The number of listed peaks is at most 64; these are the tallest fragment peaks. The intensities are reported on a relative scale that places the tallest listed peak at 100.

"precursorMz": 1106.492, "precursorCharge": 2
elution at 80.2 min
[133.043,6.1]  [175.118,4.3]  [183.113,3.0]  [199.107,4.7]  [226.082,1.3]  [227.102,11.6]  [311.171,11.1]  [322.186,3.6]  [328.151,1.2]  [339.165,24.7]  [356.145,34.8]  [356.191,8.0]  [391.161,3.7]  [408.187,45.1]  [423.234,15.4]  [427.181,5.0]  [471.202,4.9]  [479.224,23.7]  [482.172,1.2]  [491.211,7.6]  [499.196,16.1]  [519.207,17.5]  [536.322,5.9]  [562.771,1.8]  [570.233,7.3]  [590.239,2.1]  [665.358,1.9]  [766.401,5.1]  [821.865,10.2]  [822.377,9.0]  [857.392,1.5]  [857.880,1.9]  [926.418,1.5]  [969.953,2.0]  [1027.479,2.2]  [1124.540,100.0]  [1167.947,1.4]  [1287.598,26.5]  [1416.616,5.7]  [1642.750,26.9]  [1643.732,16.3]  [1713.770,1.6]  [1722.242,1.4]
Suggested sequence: (pyro)-QNLC(cam)APEEYPTC(cam)TEITFR
Est. probability: 99%
Formula: C95H142N24O33S2
Theoretical neutral mass: 2210.9613 Da
Matched intensity: 74%
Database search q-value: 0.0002
Precursor neutral mass: 2210.969 Da
Explained peaks: y_1 = 175.118, y_2 = 322.186, y_3 = 423.234, y_4 = 536.322, y_5 = 665.358, y_6 = 766.401, y_8 = 1027.479, y_9 = 1124.540, y_9²⁺ = 562.771, y_10 = 1287.598, y_13 = 1642.750, y_13²⁺ = 821.865, y_14 = 1713.770, y_14²⁺ = 857.392, b_2 = 226.082, b_3 = 339.165, b_4 = 499.196, b_5 = 570.233, b_4-NH3 = 482.172, a_3 = 311.171, a_4 = 471.202, int. PT = 199.107, int. PE = 227.102, int. PEE = 356.145, int. APEE = 427.181, int. EYPT = 491.211, int. PEEY = 519.207, imm C(cam) = 133.043

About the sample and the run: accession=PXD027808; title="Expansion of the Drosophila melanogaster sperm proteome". Species: Drosophila melanogaster. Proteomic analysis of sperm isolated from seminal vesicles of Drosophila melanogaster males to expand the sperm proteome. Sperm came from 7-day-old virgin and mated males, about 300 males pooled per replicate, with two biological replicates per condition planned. Experimental condition: strain: w1118; material: sperm from seminal vesicles; time: 7 days old; medium: cornmeal medium. Protease used: trypsin. The measurements were made on Q Exactive.